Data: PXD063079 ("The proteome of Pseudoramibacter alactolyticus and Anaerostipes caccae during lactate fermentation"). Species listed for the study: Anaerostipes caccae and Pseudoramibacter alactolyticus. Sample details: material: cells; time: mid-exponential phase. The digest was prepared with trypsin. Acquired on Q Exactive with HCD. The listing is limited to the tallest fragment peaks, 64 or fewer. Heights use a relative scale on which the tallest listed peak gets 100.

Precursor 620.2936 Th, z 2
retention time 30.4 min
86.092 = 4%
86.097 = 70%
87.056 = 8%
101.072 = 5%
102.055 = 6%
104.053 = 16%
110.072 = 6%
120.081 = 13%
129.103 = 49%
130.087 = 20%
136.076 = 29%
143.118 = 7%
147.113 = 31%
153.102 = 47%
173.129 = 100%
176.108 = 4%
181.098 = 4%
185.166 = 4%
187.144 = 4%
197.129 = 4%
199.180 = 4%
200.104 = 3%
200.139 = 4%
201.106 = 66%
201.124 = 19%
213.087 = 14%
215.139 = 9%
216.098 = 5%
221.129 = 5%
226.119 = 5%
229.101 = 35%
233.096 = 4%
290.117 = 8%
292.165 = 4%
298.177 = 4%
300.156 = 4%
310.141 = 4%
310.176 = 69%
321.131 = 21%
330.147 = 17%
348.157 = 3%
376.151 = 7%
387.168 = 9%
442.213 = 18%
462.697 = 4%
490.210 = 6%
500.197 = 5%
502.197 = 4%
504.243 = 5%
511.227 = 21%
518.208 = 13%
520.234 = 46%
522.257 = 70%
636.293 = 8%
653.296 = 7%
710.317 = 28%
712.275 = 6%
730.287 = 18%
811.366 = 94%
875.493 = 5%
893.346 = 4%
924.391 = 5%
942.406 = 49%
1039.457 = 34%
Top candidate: SLPMTGMPDYK (99%)
Precursor mass error: +4.1 ppm; Intensity explained: 79%; Source protein: Pyruvate:ferredoxin oxidoreductase (nifJ, B0MBA7); Residues: 726-736; Neutral mass: 1238.573 Da; Residues the ladder does not order: S1-L2, P8-D9
Interpreted peaks: immonium L/I 86.097; immonium M 104.053; y1-H2O 129.103; y1-NH3 130.087; immonium Y 136.076; y1 147.113; a2 173.129; int. PM-CO 201.106; b2 201.124; int. PD 213.087; int. PM 229.101; int. MT 233.096; int. MTG 290.117; y2-H2O 292.165; b3 298.177; y2 310.176; int. PMT 330.147; int. PDY 376.151; int. PMTG 387.168; y8-H2O^2 462.697; y4-H2O 504.243; y9-H2O^2 511.227; int. PMTGM 518.208; y9^2 520.234; y4 522.257; y5 653.296; y6 710.317; y7 811.366; y8-H2O 924.391; y8 942.406; y9 1039.457